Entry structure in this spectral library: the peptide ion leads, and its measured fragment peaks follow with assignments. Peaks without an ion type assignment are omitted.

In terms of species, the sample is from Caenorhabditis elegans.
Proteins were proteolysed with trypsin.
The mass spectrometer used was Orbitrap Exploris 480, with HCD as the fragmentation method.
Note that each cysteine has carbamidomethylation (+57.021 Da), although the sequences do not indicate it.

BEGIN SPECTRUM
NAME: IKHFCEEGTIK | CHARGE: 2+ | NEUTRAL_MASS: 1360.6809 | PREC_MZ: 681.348
MZ	RelativeIntensity [%]	assignment
129.10	45	y1-18
130.09	6	y1-17
147.11	16	y1
225.16	2	b2-17
242.18	12	b2
257.14	3	internal HF-28
260.20	6	y2
285.13	5	internal HF
361.23	8	b3-18
379.25	6	b3
400.26	2	y4-18
418.26	6	y4
526.31	4	b4
542.74	3	b9-18^2
547.30	4	y5
551.75	10	b9^2
560.75	100	y9^2
615.79	3	y10-18^2
624.80	17	y10^2
672.34	8	parent-18^2
676.35	3	y6
836.38	15	y7
944.42	2	b7
983.44	33	y8
1084.49	4	b9-18
1102.49	9	b9
1120.50	31	y9
1215.57	4	b10
END SPECTRUM
Conf.: 99%

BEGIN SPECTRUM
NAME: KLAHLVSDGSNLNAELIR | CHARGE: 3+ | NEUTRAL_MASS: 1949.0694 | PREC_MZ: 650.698
MZ	RelativeIntensity [%]	assignment
175.12	17	y1
200.14	8	internal NL-28
228.13	6	internal NL
288.20	8	y2
401.29	15	y3
435.27	6	internal LAHL
450.28	16	b4
496.27	12	b10-17^2
504.78	12	b10^2
530.33	32	y4
552.79	17	b11-18^2
561.80	30	b11^2
563.36	19	b5
601.36	55	y5
618.34	8	b12^2
618.84	11	b12^2 isotope
662.43	16	b6
698.38	8	y6-17
715.41	100	y6
828.49	26	y7
921.52	8	b9
942.53	8	y8
1008.54	14	b10
1122.58	22	b11
1288.64	8	y12
END SPECTRUM
Conf.: 99%